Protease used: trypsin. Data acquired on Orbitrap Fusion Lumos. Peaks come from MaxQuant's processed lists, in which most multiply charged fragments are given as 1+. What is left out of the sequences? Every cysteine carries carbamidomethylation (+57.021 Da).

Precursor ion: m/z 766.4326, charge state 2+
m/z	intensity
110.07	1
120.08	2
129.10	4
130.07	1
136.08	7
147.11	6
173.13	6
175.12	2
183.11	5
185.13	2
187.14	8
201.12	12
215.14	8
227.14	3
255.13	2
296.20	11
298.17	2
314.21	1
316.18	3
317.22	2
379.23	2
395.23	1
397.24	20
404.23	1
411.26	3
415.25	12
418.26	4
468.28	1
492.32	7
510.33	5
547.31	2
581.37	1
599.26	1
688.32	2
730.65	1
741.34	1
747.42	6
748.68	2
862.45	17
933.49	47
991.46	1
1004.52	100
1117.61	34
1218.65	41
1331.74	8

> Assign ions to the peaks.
[(147.11, "y1"), (317.22, "y3"), (418.26, "y4"), (547.31, "y5"), (747.42, "y7"), (862.45, "y8"), (933.49, "y9"), (1004.52, "y10"), (1117.61, "y11"), (1218.65, "y12"), (1331.74, "y13"), (201.12, "b2"), (314.21, "b3"), (415.25, "b4"), (129.10, "y1-H2O"), (183.11, "b2-H2O"), (296.20, "b3-H2O"), (397.24, "b4-H2O"), (510.33, "b5-H2O"), (581.37, "b6-H2O"), (173.13, "a2"), (185.13, "int IA"), (187.14, "int TI-CO"), (215.14, "int TI"), (298.17, "int TIT-H2O"), (316.18, "int TIT")]

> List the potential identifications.
VTITIAADSIETAVK
Reliability: firm

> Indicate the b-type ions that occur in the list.
b2, b3 and b4.